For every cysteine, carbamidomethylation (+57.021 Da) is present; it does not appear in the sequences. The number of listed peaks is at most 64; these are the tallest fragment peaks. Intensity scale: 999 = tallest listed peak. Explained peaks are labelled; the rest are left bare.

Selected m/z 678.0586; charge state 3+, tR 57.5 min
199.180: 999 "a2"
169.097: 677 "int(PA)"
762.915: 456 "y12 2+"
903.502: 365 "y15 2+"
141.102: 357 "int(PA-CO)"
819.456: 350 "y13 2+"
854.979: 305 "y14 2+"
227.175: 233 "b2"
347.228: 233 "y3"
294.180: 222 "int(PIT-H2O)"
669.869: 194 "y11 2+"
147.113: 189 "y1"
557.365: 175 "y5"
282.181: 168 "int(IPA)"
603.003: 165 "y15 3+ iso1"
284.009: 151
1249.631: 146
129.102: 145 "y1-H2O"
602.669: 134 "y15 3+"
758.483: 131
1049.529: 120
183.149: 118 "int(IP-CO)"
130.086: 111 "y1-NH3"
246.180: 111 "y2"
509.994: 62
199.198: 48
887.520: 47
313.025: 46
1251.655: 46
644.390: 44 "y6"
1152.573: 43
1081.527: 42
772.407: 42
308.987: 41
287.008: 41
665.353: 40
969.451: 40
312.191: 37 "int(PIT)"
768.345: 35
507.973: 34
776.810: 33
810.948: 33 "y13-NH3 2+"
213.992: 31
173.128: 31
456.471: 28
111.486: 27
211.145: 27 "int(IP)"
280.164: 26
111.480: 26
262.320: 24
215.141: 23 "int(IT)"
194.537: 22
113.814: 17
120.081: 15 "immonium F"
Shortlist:
  IIPAIWFRYDLSPITVK (prob. 99%)
PTMs: none
Source protein: Endoplasmic reticulum-Golgi intermediate compartment protein 1 (ERGIC1, Q969X5)
Location: 225-241
Organism: Homo sapiens
Observed mass: 2031.154 Da

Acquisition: The sample material stems from Homo sapiens. Proteolysis was carried out with trypsin. Fragmentation was carried out by HCD.